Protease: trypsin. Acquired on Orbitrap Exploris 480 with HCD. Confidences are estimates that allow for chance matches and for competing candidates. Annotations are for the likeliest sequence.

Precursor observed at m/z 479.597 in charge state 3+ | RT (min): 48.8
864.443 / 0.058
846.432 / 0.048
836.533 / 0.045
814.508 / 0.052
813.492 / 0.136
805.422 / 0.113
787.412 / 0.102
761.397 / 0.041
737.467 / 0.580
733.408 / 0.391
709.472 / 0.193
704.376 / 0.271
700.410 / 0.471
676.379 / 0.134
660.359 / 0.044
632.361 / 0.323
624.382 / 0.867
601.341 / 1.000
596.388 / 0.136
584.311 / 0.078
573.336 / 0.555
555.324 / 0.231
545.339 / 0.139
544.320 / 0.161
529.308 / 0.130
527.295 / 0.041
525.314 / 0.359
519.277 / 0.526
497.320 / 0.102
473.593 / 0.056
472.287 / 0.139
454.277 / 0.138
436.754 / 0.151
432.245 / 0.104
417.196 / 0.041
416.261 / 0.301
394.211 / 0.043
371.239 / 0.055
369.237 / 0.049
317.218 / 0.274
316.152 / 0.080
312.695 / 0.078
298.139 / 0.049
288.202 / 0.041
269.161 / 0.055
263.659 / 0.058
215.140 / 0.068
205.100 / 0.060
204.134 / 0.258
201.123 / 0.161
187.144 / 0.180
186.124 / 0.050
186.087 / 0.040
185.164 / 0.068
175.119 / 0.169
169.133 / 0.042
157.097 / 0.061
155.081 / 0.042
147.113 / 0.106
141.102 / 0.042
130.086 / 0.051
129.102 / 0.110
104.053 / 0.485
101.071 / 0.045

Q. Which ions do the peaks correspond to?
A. y1 (147.11), y2 (204.13), y3 (317.22), y4 (432.25), y5 (519.28), y6 (632.36), y7 (733.41), y8 (864.44), b3 (371.24), b3(2+) (186.12), b4 (472.29), b5 (573.34), b6 (704.38), b7 (805.42), y1-H2O (129.10), y1-NH3 (130.09), y8-H2O (846.43), b4-H2O (454.28), b5-H2O (555.32), b7-H2O (787.41), b7-H2O(2+) (394.21), a5 (545.34), a6 (676.38), parent-H2O(3+) (473.59), internal-IT-CO (187.14), internal-LS (201.12), internal-IT (215.14), internal-LSD-H2O (298.14), internal-LSD (316.15), internal-TLSD (417.20), imm. M (104.05)

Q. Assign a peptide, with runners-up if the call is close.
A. RITTTMTLSDLGK
Reliability: very high
Looks chimeric with: ARPSIVIVGQGAIR/3 at m/z 479.63, with y1 (175.12), y2 (288.20), y4 (416.26), b5 (525.31), y5 (544.32), y6 (601.34), b6 (624.38), y7 (700.41), b7 (737.47), y8 (813.49), b8 (836.53)